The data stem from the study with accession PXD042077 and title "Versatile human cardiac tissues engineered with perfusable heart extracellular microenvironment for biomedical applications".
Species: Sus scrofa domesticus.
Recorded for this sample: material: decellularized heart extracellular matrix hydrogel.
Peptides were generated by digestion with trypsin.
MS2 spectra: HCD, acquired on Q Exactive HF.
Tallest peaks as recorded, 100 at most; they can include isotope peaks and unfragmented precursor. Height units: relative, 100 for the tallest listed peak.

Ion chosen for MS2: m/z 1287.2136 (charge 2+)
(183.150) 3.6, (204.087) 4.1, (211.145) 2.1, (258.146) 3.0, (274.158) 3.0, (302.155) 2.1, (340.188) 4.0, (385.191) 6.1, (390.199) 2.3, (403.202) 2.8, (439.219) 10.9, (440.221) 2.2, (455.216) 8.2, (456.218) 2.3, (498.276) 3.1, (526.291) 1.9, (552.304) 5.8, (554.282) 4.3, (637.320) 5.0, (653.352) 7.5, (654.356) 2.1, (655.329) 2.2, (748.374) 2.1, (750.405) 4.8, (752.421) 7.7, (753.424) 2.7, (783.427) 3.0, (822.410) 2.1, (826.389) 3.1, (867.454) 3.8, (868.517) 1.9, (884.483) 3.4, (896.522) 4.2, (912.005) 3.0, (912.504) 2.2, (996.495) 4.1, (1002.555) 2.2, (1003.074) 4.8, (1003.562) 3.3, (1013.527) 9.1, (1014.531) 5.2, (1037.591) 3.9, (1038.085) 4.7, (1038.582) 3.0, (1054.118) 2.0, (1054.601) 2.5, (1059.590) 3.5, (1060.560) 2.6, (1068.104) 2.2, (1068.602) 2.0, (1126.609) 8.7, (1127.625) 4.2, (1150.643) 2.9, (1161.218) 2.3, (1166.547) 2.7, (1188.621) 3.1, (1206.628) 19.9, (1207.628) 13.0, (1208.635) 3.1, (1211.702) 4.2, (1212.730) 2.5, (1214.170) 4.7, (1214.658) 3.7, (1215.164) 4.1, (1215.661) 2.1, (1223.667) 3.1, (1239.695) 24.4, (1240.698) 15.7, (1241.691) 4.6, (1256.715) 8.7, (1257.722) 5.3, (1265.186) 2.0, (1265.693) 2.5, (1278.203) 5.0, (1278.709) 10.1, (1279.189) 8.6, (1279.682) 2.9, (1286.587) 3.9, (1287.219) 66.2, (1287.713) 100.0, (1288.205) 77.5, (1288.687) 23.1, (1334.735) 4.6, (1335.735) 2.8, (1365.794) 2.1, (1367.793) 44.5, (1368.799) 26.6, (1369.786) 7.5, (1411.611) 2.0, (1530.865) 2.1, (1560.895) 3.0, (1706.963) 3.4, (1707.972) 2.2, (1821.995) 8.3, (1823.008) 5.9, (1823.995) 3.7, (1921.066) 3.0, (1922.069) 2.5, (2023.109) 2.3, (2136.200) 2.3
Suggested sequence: LTLGDREVELLKPIEDVTIYEK (confidence 99%)
PTMs: none
Molecular formula: C116H193N27O38
Calculated mass: 2572.4000 Da
Error: +4.9 ppm
Explained intensity: 77%
Bond coverage: 13 of 21
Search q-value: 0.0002
Precursor neutral mass: 2572.413 Da
Residues the ladder does not order: L1-D5, R6-V8, P13-I14, Y20-E21
Identified fragments: 183.150 int PI-CO, 211.145 int PI, 258.146 y2-H2O, 340.188 int PIE, 439.219 y3, 440.221 y3 13C, 455.216 int PIED, 456.218 int PIED 13C, 552.304 y4, 554.282 int PIEDV, 653.352 y5, 654.356 y5 13C, 655.329 int PIEDVT, 752.421 y6, 753.424 y6 13C, 867.454 y7, 884.483 b8, 996.495 y8, 1002.555 b18-H2O++, 1013.527 b9, 1014.531 b9 13C, 1037.591 y17++, 1038.085 y17++ 13C, 1038.582 y17++ 13C2, 1059.590 b19-NH3++, 1068.104 b19++, 1068.602 b19++ 13C, 1126.609 b10, 1188.621 y10-H2O, 1206.628 y10, 1207.628 y10 13C, 1208.635 y10 13C2, 1211.702 a11, 1214.170 b21++, 1239.695 b11, 1240.698 b11 13C, 1241.691 b11 13C2, 1278.203 precursor-H2O++, 1278.709 precursor-NH3++, 1287.219 precursor++, 1287.713 precursor++ 13C, 1288.205 precursor++ 13C2, 1334.735 y11, 1335.735 y11 13C, 1367.793 b12, 1368.799 b12 13C, 1560.895 y13, 1706.963 b15, 1707.972 b15 13C, 1821.995 b16, 1823.008 b16 13C, 1921.066 b17, 1922.069 b17 13C